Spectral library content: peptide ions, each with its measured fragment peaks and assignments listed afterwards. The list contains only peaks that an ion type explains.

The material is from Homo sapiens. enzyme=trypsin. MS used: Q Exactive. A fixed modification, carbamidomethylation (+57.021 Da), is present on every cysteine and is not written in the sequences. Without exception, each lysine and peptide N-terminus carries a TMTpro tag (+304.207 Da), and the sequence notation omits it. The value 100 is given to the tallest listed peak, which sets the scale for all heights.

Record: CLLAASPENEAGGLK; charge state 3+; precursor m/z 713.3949
1. 305.215 6 <cleaved tag>
2. 341.145 16 <internal PEN>
3. 428.175 3 <internal SPEN>
4. 437.250 3 <a1>
5. 451.315 73 <y1>
6. 465.245 7 <b1>
7. 470.188 15 <internal PENE>
8. 564.403 16 <y2>
9. 578.329 27 <b2>
10. 621.425 24 <y3>
11. 678.446 72 <y4>
12. 691.412 40 <b3>
13. 749.482 46 <y5>
14. 762.450 38 <b4>
15. 833.485 66 <b5>
16. 878.522 6 <y6>
17. 892.528 4 <a6>
18. 902.508 18 <b6-H2O>
19. 920.518 100 <b6>
20. 992.570 6 <y7>
Confidence: firm

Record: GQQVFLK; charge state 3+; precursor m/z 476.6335
1. 362.235 18 <b1>
2. 451.318 90 <y1>
3. 490.293 38 <b2>
4. 564.403 67 <y2>
5. 618.346 100 <b3>
6. 711.470 77 <y3>
7. 717.419 35 <b4>
8. 864.493 14 <b5>
Confidence: firm